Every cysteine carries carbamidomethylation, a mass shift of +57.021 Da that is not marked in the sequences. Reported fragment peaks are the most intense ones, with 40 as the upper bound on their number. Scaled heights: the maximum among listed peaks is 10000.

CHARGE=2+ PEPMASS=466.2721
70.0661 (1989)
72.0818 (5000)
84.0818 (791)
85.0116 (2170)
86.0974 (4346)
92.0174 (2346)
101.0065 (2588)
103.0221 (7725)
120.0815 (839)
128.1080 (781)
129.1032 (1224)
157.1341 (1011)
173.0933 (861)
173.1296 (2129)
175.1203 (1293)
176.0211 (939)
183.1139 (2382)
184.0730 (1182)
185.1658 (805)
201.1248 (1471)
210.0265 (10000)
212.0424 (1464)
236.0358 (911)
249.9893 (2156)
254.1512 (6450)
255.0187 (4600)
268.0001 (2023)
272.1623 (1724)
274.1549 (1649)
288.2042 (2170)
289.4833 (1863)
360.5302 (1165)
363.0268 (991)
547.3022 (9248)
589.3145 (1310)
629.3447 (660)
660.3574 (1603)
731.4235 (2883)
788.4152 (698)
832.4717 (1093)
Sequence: VTAIPAGFR, probability 98%
Theoretical neutral mass: 930.5287 Da
Order not shown by the fragments: P5-F8
Ion assignments:
y5: 547.30
b3-H2O: 254.15
imm(V): 72.08
imm(L/I): 86.10
y7: 731.42
b2-H2O: 183.11
a2: 173.13
imm(P): 70.07
b3: 272.16
y5++: 274.15
b2: 201.12
y1: 175.12
y8: 832.47
TA internal: 173.09
imm(F): 120.08

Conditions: The protein sample was treated with trypsin for digestion. Tandem mass spectra were obtained on Q Exactive.